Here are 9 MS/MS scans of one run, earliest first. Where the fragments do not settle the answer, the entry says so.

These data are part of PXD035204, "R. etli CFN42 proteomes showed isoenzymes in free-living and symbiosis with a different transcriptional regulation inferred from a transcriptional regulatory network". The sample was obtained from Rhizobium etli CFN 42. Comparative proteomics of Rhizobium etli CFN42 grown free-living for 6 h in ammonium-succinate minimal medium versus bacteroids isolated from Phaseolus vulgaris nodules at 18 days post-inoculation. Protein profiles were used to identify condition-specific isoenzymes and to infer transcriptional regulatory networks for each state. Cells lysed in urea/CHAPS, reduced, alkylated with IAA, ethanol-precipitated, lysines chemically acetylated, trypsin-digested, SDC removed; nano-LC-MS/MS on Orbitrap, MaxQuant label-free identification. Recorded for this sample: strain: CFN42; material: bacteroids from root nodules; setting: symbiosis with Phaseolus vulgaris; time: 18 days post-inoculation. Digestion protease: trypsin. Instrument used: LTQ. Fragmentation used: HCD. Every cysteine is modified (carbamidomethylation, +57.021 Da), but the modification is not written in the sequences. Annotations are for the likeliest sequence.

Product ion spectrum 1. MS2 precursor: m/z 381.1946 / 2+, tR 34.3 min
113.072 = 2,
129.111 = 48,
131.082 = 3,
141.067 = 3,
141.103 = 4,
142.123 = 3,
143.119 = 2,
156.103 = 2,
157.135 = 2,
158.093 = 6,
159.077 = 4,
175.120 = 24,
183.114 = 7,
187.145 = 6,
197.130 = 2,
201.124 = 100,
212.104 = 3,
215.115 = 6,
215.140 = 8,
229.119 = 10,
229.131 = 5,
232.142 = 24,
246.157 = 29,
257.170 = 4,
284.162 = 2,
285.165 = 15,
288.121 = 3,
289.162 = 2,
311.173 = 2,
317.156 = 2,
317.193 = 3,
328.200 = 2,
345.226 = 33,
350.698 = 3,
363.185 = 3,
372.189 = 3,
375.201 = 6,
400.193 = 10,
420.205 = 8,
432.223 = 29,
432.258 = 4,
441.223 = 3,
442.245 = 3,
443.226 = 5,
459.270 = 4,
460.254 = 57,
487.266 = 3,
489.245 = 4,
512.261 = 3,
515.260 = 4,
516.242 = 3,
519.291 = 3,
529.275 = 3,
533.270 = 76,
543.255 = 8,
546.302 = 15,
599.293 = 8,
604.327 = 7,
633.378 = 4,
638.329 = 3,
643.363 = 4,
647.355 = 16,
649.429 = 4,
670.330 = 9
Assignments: 175.120 y1; 246.157 y2; 375.201 y3; 432.223 y4; 533.270 y5; 229.119 b2; 158.093 y1-NH3; 229.131 y2-NH3; 515.260 y5-H2O; 516.242 y5-NH3; 201.124 a2; 372.189 prec-H2O^2+; 131.082 internal TG-CO; 141.067 internal TG-H2O; 159.077 internal TG; 187.145 internal LT-CO; 197.130 internal LT-H2O; 215.140 internal LT; 288.121 internal TGE
Proposed sequence: DLTGEAR (0.85)

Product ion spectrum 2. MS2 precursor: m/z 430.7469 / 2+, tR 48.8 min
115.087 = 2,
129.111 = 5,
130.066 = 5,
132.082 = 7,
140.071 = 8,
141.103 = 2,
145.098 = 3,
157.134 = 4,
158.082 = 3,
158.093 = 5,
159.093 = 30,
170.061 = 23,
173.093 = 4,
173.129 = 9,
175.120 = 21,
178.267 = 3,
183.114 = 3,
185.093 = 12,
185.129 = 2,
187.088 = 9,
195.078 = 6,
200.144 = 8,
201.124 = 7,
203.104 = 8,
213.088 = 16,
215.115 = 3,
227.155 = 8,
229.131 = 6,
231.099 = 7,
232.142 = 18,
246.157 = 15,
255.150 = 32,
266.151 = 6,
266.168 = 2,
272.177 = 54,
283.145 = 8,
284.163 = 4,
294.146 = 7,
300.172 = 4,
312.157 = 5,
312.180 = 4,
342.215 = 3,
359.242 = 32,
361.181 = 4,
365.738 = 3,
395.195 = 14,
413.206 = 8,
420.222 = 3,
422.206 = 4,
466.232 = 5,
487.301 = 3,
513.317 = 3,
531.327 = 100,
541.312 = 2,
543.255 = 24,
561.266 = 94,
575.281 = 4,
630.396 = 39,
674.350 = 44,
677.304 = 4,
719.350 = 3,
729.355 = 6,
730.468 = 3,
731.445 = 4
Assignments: 175.120 y1; 246.157 y2; 359.242 y3; 531.327 y5; 266.168 y5^2+; 630.396 y6; 731.445 y7; 231.099 b2; 158.093 y1-NH3; 229.131 y2-NH3; 342.215 y3-NH3; 513.317 y5-H2O; 213.088 b2-H2O; 312.157 b3-H2O; 413.206 b4-H2O; 203.104 a2
Proposed sequence: ETVTALAR (0.90)

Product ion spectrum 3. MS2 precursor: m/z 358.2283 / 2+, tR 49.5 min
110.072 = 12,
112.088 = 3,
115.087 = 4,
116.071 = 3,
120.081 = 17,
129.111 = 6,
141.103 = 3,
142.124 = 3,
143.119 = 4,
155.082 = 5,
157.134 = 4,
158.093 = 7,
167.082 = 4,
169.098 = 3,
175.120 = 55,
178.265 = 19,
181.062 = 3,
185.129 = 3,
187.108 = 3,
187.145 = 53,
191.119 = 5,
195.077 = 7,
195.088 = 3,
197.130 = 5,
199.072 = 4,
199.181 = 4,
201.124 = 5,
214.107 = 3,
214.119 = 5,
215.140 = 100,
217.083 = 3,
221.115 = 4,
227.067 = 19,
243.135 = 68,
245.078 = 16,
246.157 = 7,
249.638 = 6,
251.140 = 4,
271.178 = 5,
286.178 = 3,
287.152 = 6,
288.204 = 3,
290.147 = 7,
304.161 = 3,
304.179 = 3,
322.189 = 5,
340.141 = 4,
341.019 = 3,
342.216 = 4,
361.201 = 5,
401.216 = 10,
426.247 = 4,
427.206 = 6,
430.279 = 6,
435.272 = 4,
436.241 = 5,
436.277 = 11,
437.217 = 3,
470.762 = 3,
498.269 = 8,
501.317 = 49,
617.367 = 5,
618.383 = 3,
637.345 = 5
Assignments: no ion series assigned
Proposed sequence: none found

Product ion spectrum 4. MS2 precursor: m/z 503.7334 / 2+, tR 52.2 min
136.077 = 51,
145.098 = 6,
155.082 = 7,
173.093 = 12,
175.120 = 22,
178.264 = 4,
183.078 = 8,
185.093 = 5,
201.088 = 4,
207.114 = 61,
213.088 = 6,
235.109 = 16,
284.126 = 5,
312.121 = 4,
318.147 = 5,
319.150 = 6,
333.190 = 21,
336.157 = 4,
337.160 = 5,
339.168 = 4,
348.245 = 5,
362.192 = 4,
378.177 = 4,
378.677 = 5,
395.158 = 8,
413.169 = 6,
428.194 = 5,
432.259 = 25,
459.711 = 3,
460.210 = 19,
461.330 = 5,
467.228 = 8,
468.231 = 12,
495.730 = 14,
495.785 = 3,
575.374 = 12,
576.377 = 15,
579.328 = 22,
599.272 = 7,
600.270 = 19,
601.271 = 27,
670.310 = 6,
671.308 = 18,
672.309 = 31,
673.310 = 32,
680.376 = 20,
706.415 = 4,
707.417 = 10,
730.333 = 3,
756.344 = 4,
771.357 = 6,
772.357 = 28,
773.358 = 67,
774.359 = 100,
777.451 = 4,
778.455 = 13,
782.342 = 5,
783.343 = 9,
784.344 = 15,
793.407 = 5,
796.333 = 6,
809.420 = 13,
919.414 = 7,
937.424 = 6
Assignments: no ion series assigned
Proposed sequence: not identified

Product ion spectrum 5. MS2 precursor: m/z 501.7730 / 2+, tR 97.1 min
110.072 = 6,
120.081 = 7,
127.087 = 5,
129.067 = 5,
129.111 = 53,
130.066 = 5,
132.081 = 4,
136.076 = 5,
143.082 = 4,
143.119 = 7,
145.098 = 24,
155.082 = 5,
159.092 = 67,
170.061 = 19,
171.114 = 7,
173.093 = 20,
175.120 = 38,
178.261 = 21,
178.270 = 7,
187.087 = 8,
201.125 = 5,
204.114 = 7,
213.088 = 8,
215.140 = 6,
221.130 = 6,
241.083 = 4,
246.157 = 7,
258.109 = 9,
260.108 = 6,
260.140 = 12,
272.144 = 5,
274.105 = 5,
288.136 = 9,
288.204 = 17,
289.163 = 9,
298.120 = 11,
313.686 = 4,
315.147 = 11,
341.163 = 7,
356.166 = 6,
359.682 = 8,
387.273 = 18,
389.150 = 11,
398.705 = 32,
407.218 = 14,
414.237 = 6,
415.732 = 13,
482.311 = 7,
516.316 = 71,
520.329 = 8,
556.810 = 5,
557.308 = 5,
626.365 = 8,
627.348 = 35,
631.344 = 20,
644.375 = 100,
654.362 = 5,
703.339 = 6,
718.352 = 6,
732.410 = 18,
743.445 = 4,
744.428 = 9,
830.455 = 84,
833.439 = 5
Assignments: 175.120 y1; 288.204 y2; 387.273 y3; 516.316 y4; 644.375 y5; 830.455 y6; 415.732 y6^2+; 173.093 b2; 626.365 y5-H2O; 627.348 y5-NH3; 313.686 y5-H2O^2+; 407.218 y6-NH3^2+; 155.082 b2-H2O; 341.163 b3-H2O; 145.098 a2; 258.109 internal QE; 260.140 internal TW-CO; 288.136 internal TW; 315.147 internal WQ; 159.092 immonium W
Proposed sequence: ATWQEVLR (0.98)

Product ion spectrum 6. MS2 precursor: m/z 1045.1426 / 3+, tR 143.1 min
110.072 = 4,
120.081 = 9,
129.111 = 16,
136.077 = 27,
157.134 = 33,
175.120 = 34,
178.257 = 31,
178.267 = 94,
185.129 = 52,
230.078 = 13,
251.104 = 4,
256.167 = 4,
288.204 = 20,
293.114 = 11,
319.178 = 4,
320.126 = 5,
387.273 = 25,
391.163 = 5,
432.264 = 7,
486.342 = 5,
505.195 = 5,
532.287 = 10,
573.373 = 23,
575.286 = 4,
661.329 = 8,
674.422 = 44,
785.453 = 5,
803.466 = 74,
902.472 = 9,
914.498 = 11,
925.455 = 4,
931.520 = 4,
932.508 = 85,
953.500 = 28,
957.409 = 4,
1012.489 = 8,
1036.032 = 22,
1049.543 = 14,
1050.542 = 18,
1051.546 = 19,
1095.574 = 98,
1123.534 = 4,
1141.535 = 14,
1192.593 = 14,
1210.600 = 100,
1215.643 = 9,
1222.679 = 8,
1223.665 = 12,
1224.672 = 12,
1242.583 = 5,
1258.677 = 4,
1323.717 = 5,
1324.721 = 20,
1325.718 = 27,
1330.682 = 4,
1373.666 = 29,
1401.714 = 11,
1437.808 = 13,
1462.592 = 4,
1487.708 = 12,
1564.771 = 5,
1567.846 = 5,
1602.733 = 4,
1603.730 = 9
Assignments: no ion series assigned
Proposed sequence: no confident match
A peptide near this m/z would explain some peaks: LAAGFDVNHSETSSNDNYDYEETSVVLR, charge 3, m/z 1044.81; its peaks: 175.120 y1; 185.129 b2; 256.167 b3; 288.204 y2; 387.273 y3; 486.342 y4; 573.373 y5; 575.286 b6; 674.422 y6; 803.466 y7; 925.455 b9; 932.508 y8; 1012.489 b10; 1095.574 y9; 1141.535 b11; 1210.600 y10; 1242.583 b12; 1373.666 y11; 1487.708 y12; 1602.733 y13

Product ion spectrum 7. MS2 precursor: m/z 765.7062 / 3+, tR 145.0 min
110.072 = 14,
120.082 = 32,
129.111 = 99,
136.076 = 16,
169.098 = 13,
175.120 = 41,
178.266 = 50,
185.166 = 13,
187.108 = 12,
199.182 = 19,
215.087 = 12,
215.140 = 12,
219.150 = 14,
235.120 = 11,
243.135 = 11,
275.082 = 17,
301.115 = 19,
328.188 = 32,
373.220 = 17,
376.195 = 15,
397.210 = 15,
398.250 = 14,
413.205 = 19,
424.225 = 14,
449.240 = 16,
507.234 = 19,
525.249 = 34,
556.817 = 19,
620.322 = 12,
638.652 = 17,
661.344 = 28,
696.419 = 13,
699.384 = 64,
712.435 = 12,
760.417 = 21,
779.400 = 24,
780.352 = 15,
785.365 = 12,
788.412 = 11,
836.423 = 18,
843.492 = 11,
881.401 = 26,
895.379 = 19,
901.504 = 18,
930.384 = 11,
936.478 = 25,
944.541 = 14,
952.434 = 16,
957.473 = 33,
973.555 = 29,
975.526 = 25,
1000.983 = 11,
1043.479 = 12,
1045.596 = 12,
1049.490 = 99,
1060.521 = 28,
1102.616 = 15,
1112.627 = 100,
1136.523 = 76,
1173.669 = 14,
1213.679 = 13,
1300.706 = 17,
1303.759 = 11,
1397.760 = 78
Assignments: no ion series assigned
Proposed sequence: no peptide assigned

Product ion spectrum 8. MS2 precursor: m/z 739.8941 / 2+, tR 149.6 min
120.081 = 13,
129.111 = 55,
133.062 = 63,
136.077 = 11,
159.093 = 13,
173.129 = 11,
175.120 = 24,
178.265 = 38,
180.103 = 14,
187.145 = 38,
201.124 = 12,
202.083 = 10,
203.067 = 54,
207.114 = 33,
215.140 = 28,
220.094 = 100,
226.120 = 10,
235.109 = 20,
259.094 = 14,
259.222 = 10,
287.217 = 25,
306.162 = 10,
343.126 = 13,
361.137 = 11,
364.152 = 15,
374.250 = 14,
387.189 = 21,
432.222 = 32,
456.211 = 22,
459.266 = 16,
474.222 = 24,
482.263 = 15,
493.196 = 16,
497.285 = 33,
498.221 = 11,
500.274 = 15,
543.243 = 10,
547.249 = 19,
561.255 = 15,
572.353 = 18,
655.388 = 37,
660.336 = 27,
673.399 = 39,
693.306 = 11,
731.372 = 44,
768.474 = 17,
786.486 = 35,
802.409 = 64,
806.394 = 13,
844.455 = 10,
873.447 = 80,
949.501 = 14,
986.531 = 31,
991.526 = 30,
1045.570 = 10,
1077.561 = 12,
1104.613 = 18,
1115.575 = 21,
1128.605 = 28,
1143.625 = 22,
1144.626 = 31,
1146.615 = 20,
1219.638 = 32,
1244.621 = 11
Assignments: no ion series assigned
Proposed sequence: unassigned

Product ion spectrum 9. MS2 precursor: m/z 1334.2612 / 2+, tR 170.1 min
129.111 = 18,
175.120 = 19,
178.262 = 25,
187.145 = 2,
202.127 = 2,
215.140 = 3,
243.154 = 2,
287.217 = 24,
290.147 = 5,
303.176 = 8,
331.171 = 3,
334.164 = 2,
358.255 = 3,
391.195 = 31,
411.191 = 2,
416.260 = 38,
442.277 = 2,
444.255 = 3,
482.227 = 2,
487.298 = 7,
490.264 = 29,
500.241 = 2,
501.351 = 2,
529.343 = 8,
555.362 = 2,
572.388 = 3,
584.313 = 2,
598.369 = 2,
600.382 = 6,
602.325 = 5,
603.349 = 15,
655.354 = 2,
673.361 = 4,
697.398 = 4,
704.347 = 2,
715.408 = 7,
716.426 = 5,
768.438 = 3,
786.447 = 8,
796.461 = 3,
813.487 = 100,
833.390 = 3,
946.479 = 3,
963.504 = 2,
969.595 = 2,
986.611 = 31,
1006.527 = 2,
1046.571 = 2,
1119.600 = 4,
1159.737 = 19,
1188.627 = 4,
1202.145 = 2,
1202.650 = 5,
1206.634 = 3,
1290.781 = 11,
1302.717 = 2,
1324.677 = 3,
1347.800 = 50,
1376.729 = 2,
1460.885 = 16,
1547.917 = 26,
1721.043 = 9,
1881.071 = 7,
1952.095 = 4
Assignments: no ion series assigned
Proposed sequence: unidentified